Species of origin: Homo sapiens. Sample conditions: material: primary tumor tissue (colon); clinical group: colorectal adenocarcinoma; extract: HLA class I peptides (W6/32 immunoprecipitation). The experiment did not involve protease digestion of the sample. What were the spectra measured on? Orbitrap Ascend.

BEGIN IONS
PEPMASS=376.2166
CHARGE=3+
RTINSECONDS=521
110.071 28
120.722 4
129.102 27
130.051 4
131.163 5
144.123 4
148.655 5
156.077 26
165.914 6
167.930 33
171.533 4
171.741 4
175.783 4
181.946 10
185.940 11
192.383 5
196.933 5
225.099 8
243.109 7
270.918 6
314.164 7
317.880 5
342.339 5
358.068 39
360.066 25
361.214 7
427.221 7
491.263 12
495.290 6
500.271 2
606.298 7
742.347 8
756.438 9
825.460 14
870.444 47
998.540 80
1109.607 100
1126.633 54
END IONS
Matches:
1. KKKDREVSH - 99%
Mods: none
Chemical formula: C47H83N17O15
Share of listed intensity explained: 48%
Protein match: AT-rich interactive domain-containing protein 4A (ARID4A, P29374)
Residues: 1218-1226
Species: Homo sapiens
Measured neutral mass: 1125.628 Da
Order taken from the database: R5-V7
Peak identities: H immonium 110.071 | b2^2 129.102 | y1 156.077 | y2-H2O 225.099 | y2 243.109 | y5^2 314.164 | y8-NH3^2 491.263 | y6 742.347 | y7 870.444 | y8 998.540 | parent 1126.633